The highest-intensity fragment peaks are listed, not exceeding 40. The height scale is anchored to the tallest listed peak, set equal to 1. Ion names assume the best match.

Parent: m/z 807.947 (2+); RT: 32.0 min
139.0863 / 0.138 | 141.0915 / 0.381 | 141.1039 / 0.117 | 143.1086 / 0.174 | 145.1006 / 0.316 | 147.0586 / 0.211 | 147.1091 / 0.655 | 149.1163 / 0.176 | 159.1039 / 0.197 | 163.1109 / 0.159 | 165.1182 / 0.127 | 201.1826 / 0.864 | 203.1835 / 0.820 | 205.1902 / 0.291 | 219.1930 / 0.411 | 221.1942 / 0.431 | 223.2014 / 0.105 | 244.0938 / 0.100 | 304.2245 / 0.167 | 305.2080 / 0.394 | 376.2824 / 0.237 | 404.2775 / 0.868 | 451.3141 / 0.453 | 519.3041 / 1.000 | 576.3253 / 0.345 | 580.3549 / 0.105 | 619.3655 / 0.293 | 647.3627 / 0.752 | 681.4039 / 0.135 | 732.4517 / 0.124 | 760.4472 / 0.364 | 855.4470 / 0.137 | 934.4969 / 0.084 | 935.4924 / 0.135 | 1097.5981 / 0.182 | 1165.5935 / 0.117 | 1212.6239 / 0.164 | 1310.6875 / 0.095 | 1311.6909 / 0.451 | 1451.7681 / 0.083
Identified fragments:
* 451.3141 = y_1 +K(itraq8)
* 580.3549 = y_2 +E
* 681.4039 = y_3 +T
* 855.4470 = y_4 +C(pam)
* 404.2775 = b_1 +(itraq8)-V
* 519.3041 = b_2 +D
* 576.3253 = b_3 +G
* 647.3627 = b_4 +A
* 760.4472 = b_5 +L
* 934.4969 = b_6 +C(pam)
* 376.2824 = a_1
* 619.3655 = a_4
* 732.4517 = a_5
* 305.2080 = tag ion
Peptide call: (itraq8)-VDGALC(pam)TEK(itraq8) (confidence 0.90)
Modifications: an iTRAQ 8-plex tag on the N-terminus, propionamide on C6 and an iTRAQ 8-plex tag on K9
Share of listed intensity explained: 43%
Cleavages seen: 8 of 8
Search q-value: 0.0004
Neutral mass: 1613.879 Da
Order taken from the database: none

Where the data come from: Species: Capra hircus. Experimental condition: strain: Anhui white goat; material: ovary; itraq mix: prepubertal and pubertal ovaries. Proteolytic enzyme: trypsin. For these measurements the instrument was Q Exactive HF.